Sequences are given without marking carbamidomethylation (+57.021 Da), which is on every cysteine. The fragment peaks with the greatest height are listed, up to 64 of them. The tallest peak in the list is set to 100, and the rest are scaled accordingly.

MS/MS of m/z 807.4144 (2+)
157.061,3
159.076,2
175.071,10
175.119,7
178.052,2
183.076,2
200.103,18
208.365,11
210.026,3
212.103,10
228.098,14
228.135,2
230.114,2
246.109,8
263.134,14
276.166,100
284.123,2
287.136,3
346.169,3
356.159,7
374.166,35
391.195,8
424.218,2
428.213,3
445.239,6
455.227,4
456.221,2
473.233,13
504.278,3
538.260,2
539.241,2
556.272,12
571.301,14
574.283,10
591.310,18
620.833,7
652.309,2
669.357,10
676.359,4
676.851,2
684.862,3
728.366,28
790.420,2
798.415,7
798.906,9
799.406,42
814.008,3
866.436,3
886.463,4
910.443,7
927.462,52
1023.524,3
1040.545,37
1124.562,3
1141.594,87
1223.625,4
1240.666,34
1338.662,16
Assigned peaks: 175.119: y1 | 276.166: y2 | 391.195: y3 | 504.278: y4 | 591.310: y5 | 728.366: y6 | 799.406: y7 | 927.462: y8 | 1040.545: y9 | 1141.594: y10 | 571.301: y10^2+ | 1240.666: y11 | 620.833: y11^2+ | 684.862: y12^2+ | 175.071: b2 | 246.109: b3 | 374.166: b4 | 473.233: b5 | 574.283: b6 | 886.463: b9 | 1023.524: b10 | 1223.625: b12 | 1338.662: b13 | 910.443: y8-NH3 | 1124.562: y10-NH3 | 676.359: y12-NH3^2+ | 157.061: b2-H2O | 228.098: b3-H2O | 356.159: b4-H2O | 455.227: b5-H2O | 556.272: b6-H2O | 669.357: b7-H2O | 346.169: a4 | 445.239: a5 | 798.415: precursor-H2O^2+ | 798.906: precursor-NH3^2+ | 159.076: int SA | 200.103: int AQ | 228.135: int QV | 287.136: int SAQ
Best match: SSAQVTIQAHSIDTR (prob. 0.99)
PTMs: none
Matched intensity: 90%
Cleavages seen: 13 of 14
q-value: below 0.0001
Protein's organism: Amycolatopsis mediterranei
Precursor neutral mass: 1612.814 Da

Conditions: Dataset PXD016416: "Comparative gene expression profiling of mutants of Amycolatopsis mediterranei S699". Derived from Amycolatopsis mediterranei S699. The sample: material: cells. The digesting enzyme was trypsin. The spectra were recorded on Q Exactive.